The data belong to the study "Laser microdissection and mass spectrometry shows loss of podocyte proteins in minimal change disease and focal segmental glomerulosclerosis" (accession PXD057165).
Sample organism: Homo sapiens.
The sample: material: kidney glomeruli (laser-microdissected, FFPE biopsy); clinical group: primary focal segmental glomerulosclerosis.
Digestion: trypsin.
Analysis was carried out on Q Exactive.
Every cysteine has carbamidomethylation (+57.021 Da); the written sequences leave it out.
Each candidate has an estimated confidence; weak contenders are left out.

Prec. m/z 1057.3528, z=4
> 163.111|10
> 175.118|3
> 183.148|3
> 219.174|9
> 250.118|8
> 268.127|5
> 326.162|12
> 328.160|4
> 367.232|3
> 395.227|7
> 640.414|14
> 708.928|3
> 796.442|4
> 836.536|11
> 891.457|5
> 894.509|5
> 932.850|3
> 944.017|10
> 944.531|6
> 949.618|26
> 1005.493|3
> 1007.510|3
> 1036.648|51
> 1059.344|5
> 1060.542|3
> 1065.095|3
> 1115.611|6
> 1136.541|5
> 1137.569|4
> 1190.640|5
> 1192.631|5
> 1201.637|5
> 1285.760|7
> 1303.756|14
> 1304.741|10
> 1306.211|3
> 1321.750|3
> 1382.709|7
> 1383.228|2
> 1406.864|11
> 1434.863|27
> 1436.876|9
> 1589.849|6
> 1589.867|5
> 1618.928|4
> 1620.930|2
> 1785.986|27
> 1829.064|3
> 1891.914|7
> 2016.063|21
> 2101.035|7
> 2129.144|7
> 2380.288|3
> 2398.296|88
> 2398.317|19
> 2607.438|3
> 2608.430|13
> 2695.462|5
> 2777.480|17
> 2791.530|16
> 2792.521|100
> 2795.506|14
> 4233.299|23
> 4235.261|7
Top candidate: RLGSLLPVLSPTSLPSPLPATLETPVPAFLK[Dimethyl]NQEFLQAR, probability 35%
Neutral mass: 4225.382 Da
Peak identities:
> 163.111|10 ?
> 175.118|3 y1
> 183.148|3 ?
> 219.174|9 ?
> 250.118|8 ?
> 268.127|5 ?
> 326.162|12 ?
> 328.160|4 ?
> 367.232|3 ?
> 395.227|7 internal LPSP
> 640.414|14 b6
> 708.928|3 b14-18(2+)
> 796.442|4 ?
> 836.536|11 b8
> 891.457|5 y7
> 894.509|5 ?
> 932.850|3 ?
> 944.017|10 y16(2+)
> 944.531|6 ?
> 949.618|26 b9
> 1005.493|3 y8
> 1007.510|3 ?
> 1036.648|51 b10
> 1059.344|5 ?
> 1060.542|3 ?
> 1065.095|3 y18(2+)
> 1115.611|6 y19(2+)
> 1136.541|5 ?
> 1137.569|4 ?
> 1190.640|5 y21-18(2+)
> 1192.631|5 ?
> 1201.637|5 ?
> 1285.760|7 ?
> 1303.756|14 b13-18
> 1304.741|10 y23(2+)
> 1306.211|3 ?
> 1321.750|3 b13
> 1382.709|7 ?
> 1383.228|2 ?
> 1406.864|11 a14
> 1434.863|27 b14
> 1436.876|9 ?
> 1589.849|6 ?
> 1589.867|5 y13
> 1618.928|4 b16
> 1620.930|2 ?
> 1785.986|27 y15
> 1829.064|3 b18
> 1891.914|7 ?
> 2016.063|21 y17
> 2101.035|7 ?
> 2129.144|7 y18
> 2380.288|3 y21-18
> 2398.296|88 ?
> 2398.317|19 y21
> 2607.438|3 ?
> 2608.430|13 y23
> 2695.462|5 y24
> 2777.480|17 ?
> 2791.530|16 ?
> 2792.521|100 y25
> 2795.506|14 ?
> 4233.299|23 ?
> 4235.261|7 ?